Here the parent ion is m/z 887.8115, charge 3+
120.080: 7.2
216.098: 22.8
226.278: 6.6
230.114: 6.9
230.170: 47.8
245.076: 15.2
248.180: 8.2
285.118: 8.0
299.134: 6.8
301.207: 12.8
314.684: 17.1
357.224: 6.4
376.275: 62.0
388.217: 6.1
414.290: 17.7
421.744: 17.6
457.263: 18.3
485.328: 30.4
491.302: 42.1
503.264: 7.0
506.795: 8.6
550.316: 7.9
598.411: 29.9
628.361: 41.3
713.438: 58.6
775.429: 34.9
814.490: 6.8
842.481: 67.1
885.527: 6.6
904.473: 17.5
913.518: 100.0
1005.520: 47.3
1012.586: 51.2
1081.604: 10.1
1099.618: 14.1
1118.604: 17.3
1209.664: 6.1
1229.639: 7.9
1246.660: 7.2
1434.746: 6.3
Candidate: (tmt)-ALALDEAVSQSTQITEFHDK(tmt)
Est. probability: 99%
Mods: a TMT 6/10/11-plex tag on the N-terminus and a TMT 6/10/11-plex tag on K20 | Molecular formula: C111[13C]8H191N27[15N]2O39 | Error: +2.4 ppm | Intensity explained: 90% | Backbone bonds with an ion: 18 of 19 | Protein match: Microtubule-actin cross-linking factor 1, isoforms 6/7 (MACF1, O94854) | Residues: 2007-2026 | Species: Homo sapiens | Observed mass: 2660.413 Da | Residues the ladder does not order: S11-T12
Peaks accounted for: y1 (376.275) | y2 (491.302) | y3 (628.361) | y3²⁺ (314.684) | y4 (775.429) | y4²⁺ (388.217) | y5 (904.473) | y6 (1005.520) | y6²⁺ (503.264) | y7 (1118.604) | y8 (1246.660) | y10 (1434.746) | b1 (301.207) | b2 (414.290) | b3 (485.328) | b4 (598.411) | b5 (713.438) | b6 (842.481) | b7 (913.518) | b8 (1012.586) | b9 (1099.618) | y8-NH3 (1229.639) | b9-H2O (1081.604) | b10-H2O (1209.664) | a6 (814.490) | a7 (885.527) | int. SQ (216.098) | int. TQ (230.114) | int. DE (245.076) | F immonium (120.080) | whole tag (230.170)

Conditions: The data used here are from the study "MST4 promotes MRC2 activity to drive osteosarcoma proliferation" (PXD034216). The sample was obtained from Homo sapiens. The protein sample was treated with trypsin for digestion. The measurements used Orbitrap Fusion as the mass spectrometer and HCD for fragmentation.